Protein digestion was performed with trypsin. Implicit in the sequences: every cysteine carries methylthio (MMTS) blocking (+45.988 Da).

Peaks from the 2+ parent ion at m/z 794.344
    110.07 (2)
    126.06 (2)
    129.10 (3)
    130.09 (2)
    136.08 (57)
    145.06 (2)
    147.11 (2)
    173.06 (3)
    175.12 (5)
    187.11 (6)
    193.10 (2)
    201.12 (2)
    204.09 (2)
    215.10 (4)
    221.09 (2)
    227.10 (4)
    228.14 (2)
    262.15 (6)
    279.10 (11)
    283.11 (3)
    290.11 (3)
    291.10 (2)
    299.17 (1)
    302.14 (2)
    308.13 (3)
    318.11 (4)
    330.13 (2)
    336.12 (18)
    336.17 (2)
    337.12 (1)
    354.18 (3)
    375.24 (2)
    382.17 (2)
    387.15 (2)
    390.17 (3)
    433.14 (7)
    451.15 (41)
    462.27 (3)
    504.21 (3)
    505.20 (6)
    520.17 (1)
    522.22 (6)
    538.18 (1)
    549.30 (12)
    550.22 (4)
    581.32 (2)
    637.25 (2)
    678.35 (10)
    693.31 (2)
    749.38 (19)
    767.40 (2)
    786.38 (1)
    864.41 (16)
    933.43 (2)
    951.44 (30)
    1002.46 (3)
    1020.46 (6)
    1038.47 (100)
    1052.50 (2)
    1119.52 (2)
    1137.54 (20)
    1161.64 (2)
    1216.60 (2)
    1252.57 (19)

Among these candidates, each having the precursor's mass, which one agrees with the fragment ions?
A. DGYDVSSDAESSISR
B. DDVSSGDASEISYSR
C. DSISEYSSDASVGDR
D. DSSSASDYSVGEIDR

Answer: A (DGYDVSSDAESSISR). In terms of matched b and y ions, the counts are 17 for A, 3 for B, 2 for C and 2 for D.

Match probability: 99%
Marked peaks:
- y1, 175.12
- y2, 262.15
- y3, 375.24
- y4, 462.27
- y5, 549.30
- y6, 678.35
- y7, 749.38
- y8, 864.41
- y9, 951.44
- y10, 1038.47
- y11, 1137.54
- y12, 1252.57
- b2, 173.06
- b3, 336.12
- b4, 451.15
- b5, 550.22
- b6, 637.25
- y9-H2O, 933.43
- y10-H2O, 1020.46
- b3-H2O, 318.11
- b4-H2O, 433.14
- a2, 145.06
- a3, 308.13
- a5, 522.22
- internal VS, 187.11
- internal GY-CO, 193.10
- internal SI, 201.12
- internal DV, 215.10
- internal GY, 221.09
- internal YD, 279.10
- internal DVS, 302.14
- immonium Y, 136.08